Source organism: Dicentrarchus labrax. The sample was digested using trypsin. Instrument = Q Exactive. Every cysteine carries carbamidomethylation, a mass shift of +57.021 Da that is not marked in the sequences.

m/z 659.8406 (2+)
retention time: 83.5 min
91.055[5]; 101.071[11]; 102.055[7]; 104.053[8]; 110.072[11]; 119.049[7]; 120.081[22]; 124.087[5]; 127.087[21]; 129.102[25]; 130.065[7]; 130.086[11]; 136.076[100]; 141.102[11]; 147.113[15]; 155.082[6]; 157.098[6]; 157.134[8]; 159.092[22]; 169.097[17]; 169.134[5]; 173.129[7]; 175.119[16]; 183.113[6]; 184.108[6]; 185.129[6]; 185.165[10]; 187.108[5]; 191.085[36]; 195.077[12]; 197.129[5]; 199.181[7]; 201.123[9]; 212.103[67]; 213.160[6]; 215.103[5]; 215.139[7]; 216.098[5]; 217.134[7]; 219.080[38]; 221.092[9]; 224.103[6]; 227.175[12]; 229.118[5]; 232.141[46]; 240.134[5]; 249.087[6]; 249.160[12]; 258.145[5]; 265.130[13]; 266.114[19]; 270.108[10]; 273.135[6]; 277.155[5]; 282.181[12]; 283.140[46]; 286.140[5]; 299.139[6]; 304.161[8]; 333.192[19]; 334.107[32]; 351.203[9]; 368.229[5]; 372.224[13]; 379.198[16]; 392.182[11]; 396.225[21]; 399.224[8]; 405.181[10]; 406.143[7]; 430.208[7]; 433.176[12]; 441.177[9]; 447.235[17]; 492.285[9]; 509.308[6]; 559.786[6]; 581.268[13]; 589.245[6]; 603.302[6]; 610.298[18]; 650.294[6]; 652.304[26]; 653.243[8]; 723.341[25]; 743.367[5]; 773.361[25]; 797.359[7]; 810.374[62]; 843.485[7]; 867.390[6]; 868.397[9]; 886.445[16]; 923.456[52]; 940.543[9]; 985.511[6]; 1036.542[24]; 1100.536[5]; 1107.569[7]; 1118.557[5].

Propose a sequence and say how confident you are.
NPALLSAASFDGR (99%)

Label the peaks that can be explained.
b2+	212.10
y8+	810.37
y9+	923.46
b3+	283.14
y2+	232.14
y6+	652.30
y7+	723.34
y10+	1036.54
F immonium	120.08
b4+	396.23
b3-NH3+	266.11
y1+	175.12
b4-NH3+	379.20
b3-H2O+	265.13
y5+	581.27
b2-NH3+	195.08
int. PAL	282.18
b5-NH3+	492.29
b5+	509.31
a2+	184.11
a4+	368.23

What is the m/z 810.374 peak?
m/z 810.374 is y8+: the last 8 residues (SAASFDGR), charge 1+.

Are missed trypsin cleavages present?
It has none.

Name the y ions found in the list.
y1, y2, y5, y6, y7, y8, y9 and y10.